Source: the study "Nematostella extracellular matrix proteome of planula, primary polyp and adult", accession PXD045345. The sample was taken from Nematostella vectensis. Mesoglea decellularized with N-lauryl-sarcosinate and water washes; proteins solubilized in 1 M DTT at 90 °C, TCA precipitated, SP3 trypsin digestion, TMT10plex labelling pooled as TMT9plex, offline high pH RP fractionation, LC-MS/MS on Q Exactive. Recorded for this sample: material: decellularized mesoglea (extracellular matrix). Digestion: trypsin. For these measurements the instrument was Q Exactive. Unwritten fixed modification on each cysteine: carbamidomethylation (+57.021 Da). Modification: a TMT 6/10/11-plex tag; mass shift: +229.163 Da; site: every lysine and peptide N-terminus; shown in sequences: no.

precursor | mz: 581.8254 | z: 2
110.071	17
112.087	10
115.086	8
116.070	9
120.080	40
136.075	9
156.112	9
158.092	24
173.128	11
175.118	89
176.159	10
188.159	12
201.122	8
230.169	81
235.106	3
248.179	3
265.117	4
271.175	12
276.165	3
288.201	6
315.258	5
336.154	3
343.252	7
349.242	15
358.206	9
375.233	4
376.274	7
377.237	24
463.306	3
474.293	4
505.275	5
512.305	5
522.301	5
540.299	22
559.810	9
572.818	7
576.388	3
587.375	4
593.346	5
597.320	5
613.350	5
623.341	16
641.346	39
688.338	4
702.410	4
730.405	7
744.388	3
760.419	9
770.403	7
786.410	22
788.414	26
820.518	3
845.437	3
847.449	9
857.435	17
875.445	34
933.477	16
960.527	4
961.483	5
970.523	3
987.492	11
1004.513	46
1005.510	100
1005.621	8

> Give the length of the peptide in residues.
7 residues.

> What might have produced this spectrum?
FYTFSLR
P(correct): 0.99

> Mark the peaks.
175.118 y1, 230.169 intact tag, 120.080 imm F, 641.346 b3, 875.445 b5, 788.414 b4, 377.237 b1, 158.092 y1-NH3, 540.299 b2, 786.410 y6, 857.435 b5-H2O, 349.242 a1, 271.175 y2-NH3, 173.128 int SL-CO, 112.087 imm R-NH3, 358.206 y3-NH3, 136.075 imm Y, 760.419 a4, 847.449 a5, 201.122 int SL, 572.818 precursor-H2O^2+, 770.403 b4-H2O, 288.201 y2, 522.301 y4, 613.350 a3, 512.305 a2, 505.275 y4-NH3, 375.233 y3, 265.117 int YT, 970.523 b6-H2O, 235.106 int FS, 336.154 int TFS

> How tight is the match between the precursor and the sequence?
The expected m/z is 581.8265, making the error -2.0 ppm.

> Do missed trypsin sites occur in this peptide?
Count: 0.